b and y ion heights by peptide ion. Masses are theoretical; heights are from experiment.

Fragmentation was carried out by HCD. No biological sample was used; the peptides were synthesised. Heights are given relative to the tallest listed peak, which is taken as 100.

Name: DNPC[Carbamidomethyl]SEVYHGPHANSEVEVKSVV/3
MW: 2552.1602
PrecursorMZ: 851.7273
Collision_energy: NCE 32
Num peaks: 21
118.086 7 y1+
217.155 17 y2+
230.077 100 b2+
304.187 4 y3+
327.130 18 b3+
432.282 75 y4+
487.161 8 b4+
531.350 26 y5+
660.393 8 y6+
726.378 10 y14++
732.802 5 b13++
794.908 13 y15++
802.304 6 b7+
876.439 11 y16++
990.495 7 y18++
1011.916 22 b18++
1034.011 23 y19++
1061.450 10 b19++
1114.026 8 y20++
1160.616 5 y11+
1162.552 15 y21++

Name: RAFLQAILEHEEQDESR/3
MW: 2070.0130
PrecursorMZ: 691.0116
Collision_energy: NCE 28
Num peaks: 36
175.119 11 y1+
262.151 69 y2+
308.682 14 b5++
344.200 32 b6++
375.214 2 b3+
391.194 45 y3+
400.742 21 b7++
457.285 11 b8++
488.298 10 b4+
506.221 14 y4+
515.215 100 y8++
521.806 2 b9++
579.737 24 y9++
590.335 49 b10++
616.357 22 b5+
634.279 25 y5+
636.279 26 y10++
654.857 60 b11++
687.394 75 b6+
692.821 7 y11++
719.378 27 b12++
728.339 5 y12++
763.322 68 y6+
783.407 14 b13++
800.478 67 b7+
840.921 41 b14++
892.364 80 y7+
905.442 46 b15++
913.562 38 b8+
948.958 3 b16++
957.963 7 y16++
1029.423 52 y8+
1042.604 74 b9+
1158.466 26 y9+
1179.663 2 b10+
1271.550 20 y10+

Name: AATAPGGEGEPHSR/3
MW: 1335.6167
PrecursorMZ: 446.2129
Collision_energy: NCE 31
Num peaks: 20
143.081 9 b2+
175.119 4 y1+
244.129 11 b3+
248.635 8 y4++
262.151 3 y2+
313.156 3 y5++
315.166 2 b4+
341.667 1 y6++
399.210 3 y3+
434.699 3 y8++
463.210 11 y9++
496.263 26 y4+
511.736 100 y10++
547.255 7 y11++
625.305 1 y5+
682.327 13 y6+
811.369 1 y7+
868.391 6 y8+
925.412 19 y9+
1022.465 3 y10+

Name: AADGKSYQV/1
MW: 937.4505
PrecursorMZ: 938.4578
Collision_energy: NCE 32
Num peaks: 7
258.108 30 b3+
315.130 37 b4+
443.225 64 b5+
530.257 100 b6+
681.357 48 y6+
693.320 88 b7+
821.379 34 b8+

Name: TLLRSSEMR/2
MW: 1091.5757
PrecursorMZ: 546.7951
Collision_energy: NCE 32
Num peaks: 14
175.119 76 y1+
215.139 21 b2+
306.159 100 y2+
328.223 3 b3+
383.187 4 y6++
439.729 4 y7++
484.324 7 b4+
496.271 3 y8++
522.234 3 y4+
571.356 3 b5+
609.266 22 y5+
658.388 4 b6+
787.431 78 b7+
918.471 16 b8+

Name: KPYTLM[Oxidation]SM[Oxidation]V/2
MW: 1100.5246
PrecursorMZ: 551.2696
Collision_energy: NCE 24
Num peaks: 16
118.086 13 y1+
226.155 16 b2+
265.122 24 y2+
352.154 36 y3+
375.696 8 b6++
389.218 12 b3+
419.212 25 b7++
490.266 18 b4+
492.730 100 b8++
499.189 16 y4+
603.350 23 b5+
713.321 10 y6+
750.385 47 b6+
837.417 54 b7+
876.384 8 y7+
984.453 45 b8+

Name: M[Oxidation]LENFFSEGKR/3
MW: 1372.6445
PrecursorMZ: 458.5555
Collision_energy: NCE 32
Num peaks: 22
152.111 1 y2++
175.119 22 y1+
180.621 5 y3++
245.143 2 y4++
261.127 8 b2+
288.659 13 y5++
303.214 3 y2+
360.235 37 y3+
362.193 9 y6++
390.169 5 b3+
435.727 8 y7++
489.278 26 y4+
492.749 6 y8++
504.212 8 b4+
557.270 5 y9++
576.310 100 y5+
613.812 2 y10++
651.281 12 b5+
723.378 27 y6+
870.447 7 y7+
984.490 3 y8+
1113.532 1 y9+

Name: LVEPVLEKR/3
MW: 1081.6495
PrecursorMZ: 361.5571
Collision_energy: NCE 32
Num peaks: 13
175.119 34 y1+
213.160 13 b2+
273.174 9 y4++
303.214 62 y2+
322.708 8 y5++
342.202 2 b3+
371.235 50 y6++
432.257 47 y3+
439.255 5 b4+
545.341 100 y4+
644.409 49 y5+
741.462 59 y6+
870.504 2 y7+